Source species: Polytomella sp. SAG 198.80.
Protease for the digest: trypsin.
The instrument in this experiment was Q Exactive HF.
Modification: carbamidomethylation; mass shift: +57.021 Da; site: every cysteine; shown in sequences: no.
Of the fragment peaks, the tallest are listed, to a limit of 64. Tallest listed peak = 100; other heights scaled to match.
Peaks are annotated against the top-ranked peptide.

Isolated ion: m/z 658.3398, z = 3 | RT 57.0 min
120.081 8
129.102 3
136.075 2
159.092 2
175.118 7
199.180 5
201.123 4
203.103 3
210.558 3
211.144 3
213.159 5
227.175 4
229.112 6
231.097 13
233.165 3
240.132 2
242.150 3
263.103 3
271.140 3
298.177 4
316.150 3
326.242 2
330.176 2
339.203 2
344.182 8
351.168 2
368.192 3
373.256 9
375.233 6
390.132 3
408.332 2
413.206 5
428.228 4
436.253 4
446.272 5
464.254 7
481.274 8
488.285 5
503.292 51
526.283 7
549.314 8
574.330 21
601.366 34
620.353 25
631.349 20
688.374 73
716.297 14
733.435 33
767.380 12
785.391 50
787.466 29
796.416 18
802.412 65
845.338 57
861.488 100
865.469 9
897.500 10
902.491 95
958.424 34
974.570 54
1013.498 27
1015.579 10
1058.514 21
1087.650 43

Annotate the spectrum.
175.118 (y1 +R), 375.233 (y3 +LS), 446.272 (y4 +A), 503.292 (y5 +G), 574.330 (y6 +A), 631.349 (y7 +G), 688.374 (y8 +G), 802.412 (y9 +N), 271.140 (b3 +VGN), 368.192 (b4 +P), 481.274 (b5 +L), 796.416 (b8 +SDI), 1058.514 (b10 +FD), 785.391 (y9-NH3), 897.500 (y10-H2O), 1013.498 (y11-NH3), 351.168 (b4-NH3), 464.254 (b5-NH3), 129.102 (a2), 242.150 (GAL internal), 298.177 (PLS internal), 316.150 (LSD internal), 526.283 (PLSDI internal), 120.081 (imm F)

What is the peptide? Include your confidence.
VGNPLSDIFDLNGGAGALSR
Estimated confidence: 99%
Other contenders: -

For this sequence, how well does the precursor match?
Error -1.9 ppm vs. calculated m/z 658.3411.